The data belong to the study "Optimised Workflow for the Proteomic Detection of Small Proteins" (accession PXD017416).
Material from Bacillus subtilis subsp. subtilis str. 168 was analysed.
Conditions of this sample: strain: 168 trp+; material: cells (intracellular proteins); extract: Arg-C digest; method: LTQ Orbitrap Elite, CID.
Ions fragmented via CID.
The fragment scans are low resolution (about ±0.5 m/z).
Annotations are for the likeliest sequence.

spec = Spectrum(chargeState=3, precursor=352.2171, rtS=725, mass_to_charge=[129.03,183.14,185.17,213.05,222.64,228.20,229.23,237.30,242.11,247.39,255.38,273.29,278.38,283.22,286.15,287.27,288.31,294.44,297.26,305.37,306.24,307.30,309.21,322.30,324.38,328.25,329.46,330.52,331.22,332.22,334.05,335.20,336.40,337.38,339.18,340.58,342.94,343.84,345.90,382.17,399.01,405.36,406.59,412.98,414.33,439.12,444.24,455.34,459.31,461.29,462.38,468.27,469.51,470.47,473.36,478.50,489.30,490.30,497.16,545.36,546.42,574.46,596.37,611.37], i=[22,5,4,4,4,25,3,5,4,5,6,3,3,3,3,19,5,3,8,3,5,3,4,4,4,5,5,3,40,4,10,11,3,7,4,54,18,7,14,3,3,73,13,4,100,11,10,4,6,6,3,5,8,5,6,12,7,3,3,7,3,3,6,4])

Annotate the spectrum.
mz,ion
331.22,y3
444.24,y4
545.36,y5
414.33,y8²⁺
478.50,y9²⁺
228.20,b2
611.37,b6
405.36,y8-H2O²⁺
469.51,y9-H2O²⁺
546.42,y5 13C

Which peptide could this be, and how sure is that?
VKPGQTIGVR [99%]

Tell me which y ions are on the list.
y3, y4, y5, y8 and y9.